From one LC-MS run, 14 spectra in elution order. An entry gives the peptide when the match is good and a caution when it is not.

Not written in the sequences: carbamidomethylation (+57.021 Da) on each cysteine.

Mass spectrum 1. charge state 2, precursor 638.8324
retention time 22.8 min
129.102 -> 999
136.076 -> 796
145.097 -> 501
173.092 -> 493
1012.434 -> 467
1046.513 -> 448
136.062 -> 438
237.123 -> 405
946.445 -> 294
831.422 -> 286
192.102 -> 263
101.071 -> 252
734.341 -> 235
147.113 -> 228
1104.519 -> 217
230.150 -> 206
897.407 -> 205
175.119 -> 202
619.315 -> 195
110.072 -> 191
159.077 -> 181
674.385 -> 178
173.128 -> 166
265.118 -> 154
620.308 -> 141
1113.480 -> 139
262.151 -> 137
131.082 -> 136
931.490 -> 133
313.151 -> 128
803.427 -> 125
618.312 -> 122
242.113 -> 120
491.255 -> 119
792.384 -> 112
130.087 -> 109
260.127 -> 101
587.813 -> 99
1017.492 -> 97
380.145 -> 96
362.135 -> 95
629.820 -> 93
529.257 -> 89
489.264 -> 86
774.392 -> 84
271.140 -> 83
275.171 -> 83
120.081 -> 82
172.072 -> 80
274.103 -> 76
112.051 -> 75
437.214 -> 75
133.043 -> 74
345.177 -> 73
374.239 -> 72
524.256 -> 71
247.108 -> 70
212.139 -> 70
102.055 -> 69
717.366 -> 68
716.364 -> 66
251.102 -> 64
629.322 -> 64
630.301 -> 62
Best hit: TKDQEAELVSR as its M+1 isotope [very high, 99%]
Monoisotopic mass: 1274.6466 Da; Taxon: Giardia intestinalis
Peak assignments:
* 1046.513 = y9
* 101.071 = imm Q
* 230.150 = b2
* 175.119 = y1
* 674.385 = y6
* 262.151 = y2
* 931.490 = y8
* 803.427 = y7
* 587.813 = y10^2
* 629.820 = p-17^2
* 345.177 = b3
* 212.139 = b2-18
* 102.055 = imm E
* 629.322 = p-18^2

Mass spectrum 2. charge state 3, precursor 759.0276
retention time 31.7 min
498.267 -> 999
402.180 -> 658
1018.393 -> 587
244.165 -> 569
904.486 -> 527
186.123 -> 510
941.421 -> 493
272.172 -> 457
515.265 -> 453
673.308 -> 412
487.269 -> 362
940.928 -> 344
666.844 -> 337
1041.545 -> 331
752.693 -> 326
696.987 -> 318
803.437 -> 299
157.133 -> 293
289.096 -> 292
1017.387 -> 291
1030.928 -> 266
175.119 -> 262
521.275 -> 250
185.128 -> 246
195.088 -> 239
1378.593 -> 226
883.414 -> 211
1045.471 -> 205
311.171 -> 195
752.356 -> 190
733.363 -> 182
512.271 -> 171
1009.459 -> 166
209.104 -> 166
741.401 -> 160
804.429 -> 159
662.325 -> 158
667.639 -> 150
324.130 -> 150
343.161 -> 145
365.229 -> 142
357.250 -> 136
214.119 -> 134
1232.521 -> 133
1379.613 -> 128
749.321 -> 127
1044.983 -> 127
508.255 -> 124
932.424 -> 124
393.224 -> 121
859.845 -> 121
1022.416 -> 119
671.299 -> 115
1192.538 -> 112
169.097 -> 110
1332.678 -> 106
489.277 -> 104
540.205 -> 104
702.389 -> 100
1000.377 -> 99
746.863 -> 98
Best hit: AIAHDCLCPGHHTTNVSNIR as its M+2 isotope [very high, 99%]
Monoisotopic mass: 2272.0590 Da; Taxon: Giardia intestinalis
Peak assignments:
* 904.486 = y8
* 941.421 = y16^2 M+1
* 673.308 = y17^3
* 940.928 = y16^2
* 666.844 = y12^2
* 1041.545 = y9
* 752.693 = p-18^3 M+1
* 696.987 = y18^3
* 803.437 = y7
* 157.133 = a2
* 175.119 = y1
* 521.275 = y9^2
* 185.128 = b2
* 883.414 = y15^2
* 752.356 = p-18^3
* 512.271 = y9-18^2
* 1009.459 = y17^2
* 324.130 = AHD internal
* 365.229 = a4
* 1232.521 = b11
* 1044.983 = y18^2
* 508.255 = b5
* 932.424 = y16-17^2
* 393.224 = b4
* 1332.678 = y12
* 489.277 = y4
* 702.389 = y6
* 746.863 = y13^2

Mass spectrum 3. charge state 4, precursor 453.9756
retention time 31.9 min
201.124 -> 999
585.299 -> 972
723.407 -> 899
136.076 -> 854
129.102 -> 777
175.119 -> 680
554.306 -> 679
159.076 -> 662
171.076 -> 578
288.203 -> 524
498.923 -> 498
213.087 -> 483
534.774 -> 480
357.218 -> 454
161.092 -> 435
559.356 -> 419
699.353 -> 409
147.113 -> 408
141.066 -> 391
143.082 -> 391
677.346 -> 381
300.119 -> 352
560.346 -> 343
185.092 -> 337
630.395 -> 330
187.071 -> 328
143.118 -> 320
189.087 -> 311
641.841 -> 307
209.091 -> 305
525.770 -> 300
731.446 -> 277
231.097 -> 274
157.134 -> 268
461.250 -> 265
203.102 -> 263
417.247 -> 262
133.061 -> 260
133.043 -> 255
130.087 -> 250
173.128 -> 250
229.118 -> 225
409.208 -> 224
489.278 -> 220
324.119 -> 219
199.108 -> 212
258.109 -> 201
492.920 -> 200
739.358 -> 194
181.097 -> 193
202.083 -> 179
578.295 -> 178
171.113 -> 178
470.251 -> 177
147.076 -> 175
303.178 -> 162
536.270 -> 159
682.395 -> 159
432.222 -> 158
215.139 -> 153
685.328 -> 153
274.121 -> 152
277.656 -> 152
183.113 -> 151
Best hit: STEPDLTEEQKHEIR as its M+1 isotope [very high, 99%]
Monoisotopic mass: 1810.8697 Da; Taxon: Giardia intestinalis
Peak assignments:
* 585.299 = y9^2
* 175.119 = y1
* 554.306 = y4
* 171.076 = b2-18
* 288.203 = y2
* 498.923 = y12^3
* 534.774 = y8^2
* 161.092 = a2
* 699.353 = y11^2
* 300.119 = b3-18
* 189.087 = b2
* 641.841 = y10^2
* 525.770 = y8-18^2
* 461.250 = y7-18^2
* 417.247 = y3
* 470.251 = y7^2
* 682.395 = y5
* 277.656 = y4^2

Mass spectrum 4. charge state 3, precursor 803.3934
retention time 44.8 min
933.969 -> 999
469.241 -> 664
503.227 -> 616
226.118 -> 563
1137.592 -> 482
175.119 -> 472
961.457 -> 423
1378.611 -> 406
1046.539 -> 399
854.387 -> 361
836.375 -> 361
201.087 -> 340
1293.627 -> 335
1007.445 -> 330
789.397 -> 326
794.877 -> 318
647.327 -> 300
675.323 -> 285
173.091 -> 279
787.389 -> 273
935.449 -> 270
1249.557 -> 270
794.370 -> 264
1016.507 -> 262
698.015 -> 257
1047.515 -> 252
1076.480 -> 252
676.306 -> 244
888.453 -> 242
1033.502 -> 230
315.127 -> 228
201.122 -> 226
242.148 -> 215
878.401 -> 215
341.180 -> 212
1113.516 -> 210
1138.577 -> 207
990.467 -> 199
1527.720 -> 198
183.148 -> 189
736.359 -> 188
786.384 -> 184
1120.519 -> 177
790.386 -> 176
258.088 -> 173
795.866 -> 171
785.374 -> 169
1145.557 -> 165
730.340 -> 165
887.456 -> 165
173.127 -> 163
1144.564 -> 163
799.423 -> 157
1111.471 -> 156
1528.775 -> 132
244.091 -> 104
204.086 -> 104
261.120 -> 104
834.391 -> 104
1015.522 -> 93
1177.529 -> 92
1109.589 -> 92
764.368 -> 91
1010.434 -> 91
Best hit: AENPQPNKPHPYVTADELTER as its M+2 isotope [moderate, 80%]
Peak assignments:
* 933.969 = y16^2
* 175.119 = y1
* 1046.539 = y18^2
* 201.087 = b2
* 1293.627 = y11
* 647.327 = y5
* 173.091 = a2
* 787.389 = b14^2
* 1016.507 = y9-17
* 698.015 = y18^3
* 1033.502 = y9
* 315.127 = b3
* 1527.720 = y13
* 1015.522 = y9-18
* 764.368 = y13^2

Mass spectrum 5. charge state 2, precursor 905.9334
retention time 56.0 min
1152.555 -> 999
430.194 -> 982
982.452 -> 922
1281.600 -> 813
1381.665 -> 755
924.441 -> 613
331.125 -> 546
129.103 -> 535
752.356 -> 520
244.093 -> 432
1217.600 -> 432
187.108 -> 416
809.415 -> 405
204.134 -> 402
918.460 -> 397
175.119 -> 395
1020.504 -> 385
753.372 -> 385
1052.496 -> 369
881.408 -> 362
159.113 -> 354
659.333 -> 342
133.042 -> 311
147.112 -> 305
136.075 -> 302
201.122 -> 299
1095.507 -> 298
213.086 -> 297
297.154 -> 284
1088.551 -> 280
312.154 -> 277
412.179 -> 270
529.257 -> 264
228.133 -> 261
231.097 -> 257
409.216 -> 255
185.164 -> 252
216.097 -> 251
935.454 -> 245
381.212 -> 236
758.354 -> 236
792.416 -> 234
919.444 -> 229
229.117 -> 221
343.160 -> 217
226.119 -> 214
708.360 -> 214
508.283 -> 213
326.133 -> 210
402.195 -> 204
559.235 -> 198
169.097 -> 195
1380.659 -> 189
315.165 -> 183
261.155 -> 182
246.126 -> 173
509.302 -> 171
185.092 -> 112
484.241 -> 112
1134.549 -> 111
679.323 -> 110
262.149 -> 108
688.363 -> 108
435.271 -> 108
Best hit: VSQDVEGLTESSM(+15.99)NLGK as its M+1 isotope [very high, 99%]
Monoisotopic mass: 1808.8462 Da; Taxon: Giardia intestinalis
Peak assignments:
* 1152.555 = y11
* 430.194 = b4
* 982.452 = y9
* 1281.600 = y12
* 1381.665 = y13 M+1
* 331.125 = SQD internal
* 129.103 = y1-18
* 752.356 = y7
* 1217.600 = y12-64
* 187.108 = b2
* 204.134 = y2
* 881.408 = y8
* 159.113 = a2
* 147.112 = y1
* 297.154 = b3-18
* 1088.551 = y11-64
* 412.179 = b4-18
* 529.257 = b5
* 343.160 = QDV internal
* 402.195 = a4
* 169.097 = b2-18
* 1380.659 = y13
* 315.165 = b3
* 1134.549 = y11-18
* 688.363 = y7-64

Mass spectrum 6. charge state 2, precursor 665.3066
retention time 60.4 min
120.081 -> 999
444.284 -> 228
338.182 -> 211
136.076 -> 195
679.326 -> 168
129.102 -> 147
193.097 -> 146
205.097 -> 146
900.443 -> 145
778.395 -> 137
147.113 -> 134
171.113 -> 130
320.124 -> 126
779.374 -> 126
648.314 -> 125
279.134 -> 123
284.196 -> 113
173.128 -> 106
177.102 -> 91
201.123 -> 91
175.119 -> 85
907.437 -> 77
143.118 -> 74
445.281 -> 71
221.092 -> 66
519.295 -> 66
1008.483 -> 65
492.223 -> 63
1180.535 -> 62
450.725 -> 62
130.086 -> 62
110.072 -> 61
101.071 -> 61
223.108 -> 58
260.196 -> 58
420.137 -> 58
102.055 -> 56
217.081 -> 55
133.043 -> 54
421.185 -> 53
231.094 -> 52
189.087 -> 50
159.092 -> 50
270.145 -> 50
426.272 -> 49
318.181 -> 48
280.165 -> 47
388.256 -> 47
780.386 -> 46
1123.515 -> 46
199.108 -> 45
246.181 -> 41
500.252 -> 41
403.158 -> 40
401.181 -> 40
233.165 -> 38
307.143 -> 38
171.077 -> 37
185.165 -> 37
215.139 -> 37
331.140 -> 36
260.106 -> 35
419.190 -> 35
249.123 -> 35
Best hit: FGDTEVCMQLK as its M+2 isotope [very high, 99%]
Monoisotopic mass: 1326.5948 Da; Taxon: Giardia intestinalis
Peak assignments:
* 120.081 = imm F
* 679.326 = y5
* 129.102 = y1-18
* 205.097 = b2
* 778.395 = y6
* 147.113 = y1
* 320.124 = b3
* 177.102 = a2
* 907.437 = y7
* 519.295 = y4
* 1008.483 = y8
* 1180.535 = y10
* 130.086 = y1-17
* 101.071 = imm Q
* 260.196 = y2
* 420.137 = CMQ internal
* 102.055 = imm E
* 133.043 = imm C(cam)
* 388.256 = y3
* 1123.515 = y9
* 403.158 = b4-18

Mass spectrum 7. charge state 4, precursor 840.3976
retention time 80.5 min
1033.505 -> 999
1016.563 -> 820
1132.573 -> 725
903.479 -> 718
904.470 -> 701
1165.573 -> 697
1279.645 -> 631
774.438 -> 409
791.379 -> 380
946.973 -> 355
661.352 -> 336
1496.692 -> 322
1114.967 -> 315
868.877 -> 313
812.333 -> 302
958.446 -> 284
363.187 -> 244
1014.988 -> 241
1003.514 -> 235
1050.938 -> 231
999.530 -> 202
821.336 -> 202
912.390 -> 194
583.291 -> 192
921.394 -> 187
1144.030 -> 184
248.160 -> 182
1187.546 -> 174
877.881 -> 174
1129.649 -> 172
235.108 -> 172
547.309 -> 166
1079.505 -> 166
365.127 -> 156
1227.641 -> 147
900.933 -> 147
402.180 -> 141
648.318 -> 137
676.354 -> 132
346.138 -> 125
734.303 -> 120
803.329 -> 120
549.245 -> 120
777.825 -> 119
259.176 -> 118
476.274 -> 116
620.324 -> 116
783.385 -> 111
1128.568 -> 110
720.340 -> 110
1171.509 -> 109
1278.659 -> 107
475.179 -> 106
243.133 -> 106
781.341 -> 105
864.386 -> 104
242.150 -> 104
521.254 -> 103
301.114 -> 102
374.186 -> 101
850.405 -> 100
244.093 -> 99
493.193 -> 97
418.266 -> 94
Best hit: AQVHDDAFSHGACASSLSSGDQLLEINALTDK as its M+1 isotope [high, 90%]
Monoisotopic mass: 3356.5579 Da; Taxon: Giardia intestinalis
Peak assignments:
* 1016.563 = y9
* 903.479 = y8
* 774.438 = y7
* 661.352 = y6
* 1114.967 = b22^2
* 868.877 = b17-18^2
* 812.333 = b16-18^2
* 363.187 = y3
* 1050.938 = b21^2
* 999.530 = y9-17
* 821.336 = b16^2
* 912.390 = b18-18^2
* 921.394 = b18^2
* 877.881 = b17^2
* 1129.649 = y10
* 547.309 = y5
* 734.303 = b14^2
* 777.825 = b15^2
* 476.274 = y4
* 1171.509 = b23^2
* 781.341 = b23^3
* 301.114 = GDQ internal

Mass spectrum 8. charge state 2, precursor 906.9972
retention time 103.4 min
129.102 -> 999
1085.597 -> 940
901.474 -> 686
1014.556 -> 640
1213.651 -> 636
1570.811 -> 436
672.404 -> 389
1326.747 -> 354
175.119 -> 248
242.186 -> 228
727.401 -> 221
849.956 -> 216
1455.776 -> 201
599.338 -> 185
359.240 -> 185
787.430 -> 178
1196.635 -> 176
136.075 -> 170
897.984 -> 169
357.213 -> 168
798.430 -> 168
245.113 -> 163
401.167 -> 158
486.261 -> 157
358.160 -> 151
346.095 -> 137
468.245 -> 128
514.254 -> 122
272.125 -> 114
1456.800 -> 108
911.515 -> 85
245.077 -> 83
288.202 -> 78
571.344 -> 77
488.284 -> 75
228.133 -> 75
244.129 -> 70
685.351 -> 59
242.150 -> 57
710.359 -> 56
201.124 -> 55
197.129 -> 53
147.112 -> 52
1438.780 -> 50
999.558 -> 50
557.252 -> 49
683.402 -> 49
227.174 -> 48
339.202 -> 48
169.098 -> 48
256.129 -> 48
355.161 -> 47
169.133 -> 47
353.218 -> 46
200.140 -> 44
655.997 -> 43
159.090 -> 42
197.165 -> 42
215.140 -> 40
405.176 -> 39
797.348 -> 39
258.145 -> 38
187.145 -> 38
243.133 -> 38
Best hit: LKDELQALNDALEALR as its M+1 isotope [very high, 99%]
Monoisotopic mass: 1810.9789 Da
Peak assignments:
* 1085.597 = y10
* 901.474 = y8
* 1014.556 = y9
* 1213.651 = y11
* 1570.811 = y14
* 672.404 = y6
* 1326.747 = y12
* 175.119 = y1
* 242.186 = b2
* 727.401 = b6
* 849.956 = y15^2
* 1455.776 = y13
* 599.338 = b5
* 359.240 = y3
* 787.430 = y7
* 1196.635 = y11-17
* 897.984 = p-17^2
* 357.213 = b3
* 798.430 = b7
* 486.261 = b4
* 358.160 = DEL internal
* 468.245 = b4-18
* 911.515 = b8
* 245.077 = DE internal
* 288.202 = y2
* 571.344 = a5
* 488.284 = y4
* 228.133 = LN internal
* 244.129 = KD internal
* 242.150 = LQ internal
* 339.202 = b3-18
* 200.140 = LN-28 internal
* 215.140 = EL-28 internal
* 243.133 = EL internal

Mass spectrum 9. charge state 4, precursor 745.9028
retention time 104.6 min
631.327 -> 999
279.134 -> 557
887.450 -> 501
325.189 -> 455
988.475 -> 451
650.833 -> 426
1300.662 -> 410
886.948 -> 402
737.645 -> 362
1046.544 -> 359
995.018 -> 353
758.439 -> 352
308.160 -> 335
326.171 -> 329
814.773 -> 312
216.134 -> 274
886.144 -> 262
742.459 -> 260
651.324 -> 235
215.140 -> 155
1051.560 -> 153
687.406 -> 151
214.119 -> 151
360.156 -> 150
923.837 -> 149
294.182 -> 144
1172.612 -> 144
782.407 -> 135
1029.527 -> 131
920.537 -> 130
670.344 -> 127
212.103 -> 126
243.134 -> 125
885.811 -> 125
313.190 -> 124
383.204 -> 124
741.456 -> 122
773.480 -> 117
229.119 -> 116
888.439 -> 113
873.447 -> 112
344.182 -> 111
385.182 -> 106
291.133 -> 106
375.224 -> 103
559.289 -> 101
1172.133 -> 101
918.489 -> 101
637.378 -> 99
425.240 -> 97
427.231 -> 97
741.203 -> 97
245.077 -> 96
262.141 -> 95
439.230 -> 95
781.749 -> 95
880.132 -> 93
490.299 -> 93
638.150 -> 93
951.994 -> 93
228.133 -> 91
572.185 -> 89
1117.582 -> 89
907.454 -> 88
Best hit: NPINVVELLSKPDFLPSKDELPVMER as its M+1 isotope [high, 90%]
Monoisotopic mass: 2978.5787 Da; Taxon: Giardia intestinalis
Peak assignments:
* 631.327 = y5
* 887.450 = y15^2 M+1
* 325.189 = b3
* 988.475 = y8
* 650.833 = y11^2
* 1300.662 = y11
* 886.948 = y15^2
* 308.160 = b3-17
* 814.773 = y21^3
* 886.144 = y23^3 M+1
* 360.156 = PDF internal
* 670.344 = PSKDEL internal
* 212.103 = b2
* 885.811 = y23^3
* 313.190 = NVV internal
* 873.447 = y7
* 559.289 = y14^3
* 1172.133 = y20^2
* 637.378 = b6
* 439.230 = b4
* 781.749 = y20^3

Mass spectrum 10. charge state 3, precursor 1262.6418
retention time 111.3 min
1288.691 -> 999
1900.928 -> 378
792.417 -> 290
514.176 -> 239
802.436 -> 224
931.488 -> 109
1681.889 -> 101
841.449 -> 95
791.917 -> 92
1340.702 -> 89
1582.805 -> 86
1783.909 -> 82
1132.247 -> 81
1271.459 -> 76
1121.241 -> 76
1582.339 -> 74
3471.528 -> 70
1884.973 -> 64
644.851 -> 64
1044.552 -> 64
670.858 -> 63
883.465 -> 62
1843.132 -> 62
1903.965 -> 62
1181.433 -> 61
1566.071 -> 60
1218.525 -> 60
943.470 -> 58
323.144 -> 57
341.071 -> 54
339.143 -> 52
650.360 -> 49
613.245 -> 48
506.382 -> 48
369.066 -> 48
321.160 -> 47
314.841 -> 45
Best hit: LPIYYNPLHTGAIEVTTPDDADVPFIEGETILNR as its M+2 isotope [high, 90%]
Monoisotopic mass: 3782.9043 Da; Taxon: Giardia intestinalis
Peak assignments:
* 1288.691 = y11
* 1900.928 = y17
* 792.417 = b14^2 M+1
* 514.176 = PDDAD internal
* 802.436 = y7
* 931.488 = y8
* 1681.889 = b15
* 841.449 = b15^2
* 791.917 = b14^2
* 1340.702 = b12
* 1582.805 = b14
* 644.851 = y11^2
* 1044.552 = y9
* 670.858 = b12^2
* 883.465 = b16-17^2
* 650.360 = b5
* 613.245 = PDDADV internal

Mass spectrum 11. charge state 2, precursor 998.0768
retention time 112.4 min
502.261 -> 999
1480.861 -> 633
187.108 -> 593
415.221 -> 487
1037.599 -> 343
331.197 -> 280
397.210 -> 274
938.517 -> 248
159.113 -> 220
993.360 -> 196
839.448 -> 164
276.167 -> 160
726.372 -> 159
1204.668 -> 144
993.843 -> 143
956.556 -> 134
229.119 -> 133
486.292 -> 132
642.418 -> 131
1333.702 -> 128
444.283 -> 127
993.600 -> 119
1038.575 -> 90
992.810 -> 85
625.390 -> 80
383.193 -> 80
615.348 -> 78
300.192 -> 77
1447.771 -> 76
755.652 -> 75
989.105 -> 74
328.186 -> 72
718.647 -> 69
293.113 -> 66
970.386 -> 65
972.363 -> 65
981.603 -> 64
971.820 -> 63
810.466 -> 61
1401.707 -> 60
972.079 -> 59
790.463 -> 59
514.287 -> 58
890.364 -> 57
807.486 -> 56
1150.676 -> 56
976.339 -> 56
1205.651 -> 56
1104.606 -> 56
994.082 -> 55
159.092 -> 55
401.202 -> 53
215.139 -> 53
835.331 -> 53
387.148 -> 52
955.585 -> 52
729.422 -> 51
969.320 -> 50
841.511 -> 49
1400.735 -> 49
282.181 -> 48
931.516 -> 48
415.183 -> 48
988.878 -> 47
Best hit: SVLDVPDSIDVVIVVIPSK as its M+1 isotope [high, 90%]
Monoisotopic mass: 1993.1347 Da; Taxon: Giardia intestinalis
Peak assignments:
* 1480.861 = y14
* 187.108 = b2
* 415.221 = b4
* 331.197 = y3
* 397.210 = b4-18
* 159.113 = a2
* 726.372 = b7
* 486.292 = a5
* 642.418 = y6
* 444.283 = y4
* 625.390 = y6-17
* 300.192 = b3
* 328.186 = VLD internal
* 790.463 = y15^2
* 514.287 = b5
* 282.181 = b3-18

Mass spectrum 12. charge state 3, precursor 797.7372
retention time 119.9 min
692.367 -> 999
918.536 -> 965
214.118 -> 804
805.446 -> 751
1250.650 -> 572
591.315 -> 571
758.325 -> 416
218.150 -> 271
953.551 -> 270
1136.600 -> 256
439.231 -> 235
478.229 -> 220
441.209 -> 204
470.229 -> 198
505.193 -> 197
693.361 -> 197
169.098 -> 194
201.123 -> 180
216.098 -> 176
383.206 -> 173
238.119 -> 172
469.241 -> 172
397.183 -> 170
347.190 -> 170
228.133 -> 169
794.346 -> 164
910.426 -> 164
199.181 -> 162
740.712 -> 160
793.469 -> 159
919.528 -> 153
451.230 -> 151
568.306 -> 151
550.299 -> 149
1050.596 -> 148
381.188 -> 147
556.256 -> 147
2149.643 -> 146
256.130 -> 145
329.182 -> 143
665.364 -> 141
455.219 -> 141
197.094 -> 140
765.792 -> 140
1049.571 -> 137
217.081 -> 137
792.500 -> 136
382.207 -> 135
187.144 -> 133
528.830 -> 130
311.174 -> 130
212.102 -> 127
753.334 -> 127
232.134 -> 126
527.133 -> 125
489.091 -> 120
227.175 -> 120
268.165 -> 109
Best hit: VNPASVDTENINSMLITLMEAK as its M+1 isotope [very high, 99%]
Monoisotopic mass: 2389.1869 Da; Taxon: Giardia intestinalis
Peak assignments:
* 692.367 = y6
* 918.536 = y8
* 214.118 = b2
* 805.446 = y7
* 1250.650 = y11
* 591.315 = y5
* 218.150 = y2
* 1136.600 = y10
* 478.229 = y4
* 169.098 = PA internal
* 201.123 = y2-17
* 238.119 = PAS-18 internal
* 469.241 = b5
* 347.190 = y3
* 228.133 = NI internal
* 199.181 = LI-28 internal
* 451.230 = b5-18
* 568.306 = b6
* 550.299 = b6-18
* 256.130 = PAS internal
* 329.182 = y3-18
* 197.094 = b2-17
* 1049.571 = y9
* 217.081 = DT internal
* 382.207 = b4
* 311.174 = b3
* 212.102 = NP internal
* 227.175 = LI internal

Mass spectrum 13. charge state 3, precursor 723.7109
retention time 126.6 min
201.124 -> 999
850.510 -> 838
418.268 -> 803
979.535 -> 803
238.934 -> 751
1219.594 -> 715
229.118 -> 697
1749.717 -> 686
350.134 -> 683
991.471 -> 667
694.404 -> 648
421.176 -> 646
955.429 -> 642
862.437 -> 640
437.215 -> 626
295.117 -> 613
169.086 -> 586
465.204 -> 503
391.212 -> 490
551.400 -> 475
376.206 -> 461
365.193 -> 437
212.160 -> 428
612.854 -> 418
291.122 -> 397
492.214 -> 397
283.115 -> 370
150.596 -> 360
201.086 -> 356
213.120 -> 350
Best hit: ADYAAVGLAEEVEGVYLSAIK as its M+1 isotope [high, 90%]
Monoisotopic mass: 2167.1049 Da; Taxon: Giardia intestinalis
Peak assignments:
* 201.124 = y4-17^2
* 850.510 = y8
* 418.268 = y4
* 979.535 = y9
* 350.134 = b3
* 694.404 = y6
* 421.176 = b4
* 492.214 = b5

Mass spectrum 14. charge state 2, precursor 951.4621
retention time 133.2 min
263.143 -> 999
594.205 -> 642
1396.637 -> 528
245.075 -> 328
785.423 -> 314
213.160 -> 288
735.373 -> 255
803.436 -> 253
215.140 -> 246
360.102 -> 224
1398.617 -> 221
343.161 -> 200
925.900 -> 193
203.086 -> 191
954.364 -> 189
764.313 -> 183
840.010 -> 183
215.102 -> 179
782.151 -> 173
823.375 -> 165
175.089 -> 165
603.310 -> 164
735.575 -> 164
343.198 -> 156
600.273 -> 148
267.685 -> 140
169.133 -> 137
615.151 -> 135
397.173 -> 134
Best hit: IVENFTVSFDEDVAAML as its M+2 isotope [high, 85%]
Monoisotopic mass: 1898.8972 Da; Taxon: Giardia intestinalis
Peak assignments:
* 263.143 = y2
* 1396.637 = b12
* 785.423 = b7-18
* 213.160 = b2
* 803.436 = b7
* 360.102 = DED internal
* 343.161 = VEN internal
* 603.310 = b5

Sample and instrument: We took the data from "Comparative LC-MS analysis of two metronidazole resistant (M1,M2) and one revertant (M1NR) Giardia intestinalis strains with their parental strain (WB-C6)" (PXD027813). This one is from Giardia lamblia ATCC 50803. Proteomic comparison of two UV-mutagenesis-derived, in vitro selected metronidazole-resistant Giardia intestinalis lines (M1, M2) and a spontaneous sensitive revertant (M1NR) with their parental line WB-C6, to find changes underlying metronidazole resistance. Four replicates per line were grown without metronidazole; M1 was also grown with 20 µM metronidazole. Recorded for this sample: material: trophozoite cells; medium: TYI-S-33; strain: WB-C6; genotype: parental, metronidazole sensitive. Enzymatic digestion was performed using trypsin. Tandem mass spectra were obtained on Q Exactive Plus by means of HCD fragmentation.